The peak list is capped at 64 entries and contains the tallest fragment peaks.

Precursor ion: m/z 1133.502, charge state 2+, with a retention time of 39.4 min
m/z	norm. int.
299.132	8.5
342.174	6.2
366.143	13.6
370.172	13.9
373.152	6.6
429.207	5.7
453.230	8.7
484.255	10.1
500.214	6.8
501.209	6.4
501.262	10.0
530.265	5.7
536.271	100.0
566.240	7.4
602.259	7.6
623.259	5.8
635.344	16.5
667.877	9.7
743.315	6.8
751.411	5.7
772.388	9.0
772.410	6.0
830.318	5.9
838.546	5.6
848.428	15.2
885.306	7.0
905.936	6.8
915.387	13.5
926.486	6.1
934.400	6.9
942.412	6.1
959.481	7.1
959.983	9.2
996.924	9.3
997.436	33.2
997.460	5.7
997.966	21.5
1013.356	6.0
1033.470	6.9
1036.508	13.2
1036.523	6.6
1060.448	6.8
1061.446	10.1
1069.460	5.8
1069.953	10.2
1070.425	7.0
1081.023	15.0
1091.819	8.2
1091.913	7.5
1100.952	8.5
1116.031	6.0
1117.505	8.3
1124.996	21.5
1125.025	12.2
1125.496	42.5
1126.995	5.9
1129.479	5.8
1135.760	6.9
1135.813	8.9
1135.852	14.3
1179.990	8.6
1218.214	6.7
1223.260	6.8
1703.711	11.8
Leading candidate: SGGAPMTGPC[Carbamidomethyl]NEATYHVPYEK
Reliability: 90%
Mods: carbamidomethylation on C10 | Theoretical neutral mass: 2264.9831 Da | Matched intensity: 39% | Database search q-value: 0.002 | Order not fixed by the main ion series: S1-A4, G8-A13, T14-Y15, P18-E20
Fragment assignments:
ion	m/z
a(5)	342.174
b(5)	370.172
b(6)	501.209
y(4)	536.271
b(7)	602.259
y(5)	635.344
y(6)	772.388
y(17)^2	997.436
y(8)	1036.508
b(20)^2	1060.448
precursor-NH3^2	1124.996
precursor-NH3^2 M+1	1125.496

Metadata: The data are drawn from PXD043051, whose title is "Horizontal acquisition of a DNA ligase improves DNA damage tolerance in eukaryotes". The sample analysed here came from Adineta vaga. The sample: material: whole animal soluble protein extract. The enzyme used for digestion was trypsin. The experiment used timsTOF Pro as its mass spectrometer.